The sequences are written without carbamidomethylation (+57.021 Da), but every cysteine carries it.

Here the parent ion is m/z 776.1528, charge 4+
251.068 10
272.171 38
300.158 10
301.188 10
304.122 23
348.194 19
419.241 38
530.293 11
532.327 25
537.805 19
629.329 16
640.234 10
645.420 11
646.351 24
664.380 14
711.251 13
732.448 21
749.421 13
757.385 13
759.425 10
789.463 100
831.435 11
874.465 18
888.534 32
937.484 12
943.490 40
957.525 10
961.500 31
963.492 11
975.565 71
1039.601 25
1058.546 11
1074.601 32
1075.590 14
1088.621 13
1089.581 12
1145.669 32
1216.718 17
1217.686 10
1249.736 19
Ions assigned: [(272.17, "y2"), (419.24, "y3"), (532.33, "y4"), (645.42, "y5"), (732.45, "y6"), (789.46, "y7"), (888.53, "y8"), (975.57, "y9"), (1145.67, "y11"), (1216.72, "y12"), (937.48, "y19++"), (348.19, "b3")]
Top hit: IAYLNGLDSPIAGADGQNDAGLSVGSLLFPR
ID confidence: fairly confident
Also possible: nothing close
Modifications: none
Chemical formula: C137H217N37O45
Calculated monoisotopic mass: 3100.5829 Da
Precursor error: -0.3 ppm
Cleavages seen: 12 of 30
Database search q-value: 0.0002
Protein match: Choloylglycine hydrolase/NAAA C-terminal domain-containing protein (PMEA_00025239, A0AAU9XLN9)
Protein positions: 80-110
Observed mass: 3100.582 Da

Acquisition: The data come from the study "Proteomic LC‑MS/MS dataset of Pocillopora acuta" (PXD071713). Species sampled: Pocillopora acuta. The sample: material: whole larvae (pool of 10); time: stage 4 settler. Digestion protease: trypsin. Measured on Q Exactive HF (HCD).